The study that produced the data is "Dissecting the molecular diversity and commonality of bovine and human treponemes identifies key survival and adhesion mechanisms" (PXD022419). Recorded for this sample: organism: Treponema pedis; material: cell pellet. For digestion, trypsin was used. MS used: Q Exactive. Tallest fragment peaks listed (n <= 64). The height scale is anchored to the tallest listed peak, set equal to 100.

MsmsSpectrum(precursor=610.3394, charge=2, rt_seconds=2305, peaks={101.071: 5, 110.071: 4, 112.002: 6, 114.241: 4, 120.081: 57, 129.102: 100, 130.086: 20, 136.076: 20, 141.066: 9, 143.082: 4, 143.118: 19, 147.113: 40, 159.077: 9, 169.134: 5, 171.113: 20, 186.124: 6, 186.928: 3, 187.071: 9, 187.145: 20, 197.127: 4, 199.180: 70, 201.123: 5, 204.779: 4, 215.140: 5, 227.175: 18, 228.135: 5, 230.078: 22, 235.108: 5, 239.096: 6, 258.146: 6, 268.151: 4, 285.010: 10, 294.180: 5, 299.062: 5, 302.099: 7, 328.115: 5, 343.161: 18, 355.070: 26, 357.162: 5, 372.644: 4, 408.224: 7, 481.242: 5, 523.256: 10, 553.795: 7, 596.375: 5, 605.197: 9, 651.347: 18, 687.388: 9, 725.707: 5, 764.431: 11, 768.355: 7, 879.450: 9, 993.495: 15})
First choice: LLNDLKDNFK (secure)
Monoisotopic mass: 1218.6608 Da; Precursor error: +2.8 ppm; Explained intensity: 60%; Cleavages seen: 9 of 9; Measured neutral mass: 1218.664 Da; Residues the ladder does not order: none
Ions assigned: 147.113 y1 | 294.180 y2 | 408.224 y3 | 523.256 y4 | 651.347 y5 | 764.431 y6 | 879.450 y7 | 993.495 y8 | 553.795 y9 2+ | 227.175 b2 | 129.102 y1-H2O | 130.086 y1-NH3 | 199.180 a2 | 228.135 internal LN | 230.078 internal ND | 343.161 internal LND | 120.081 Imm-F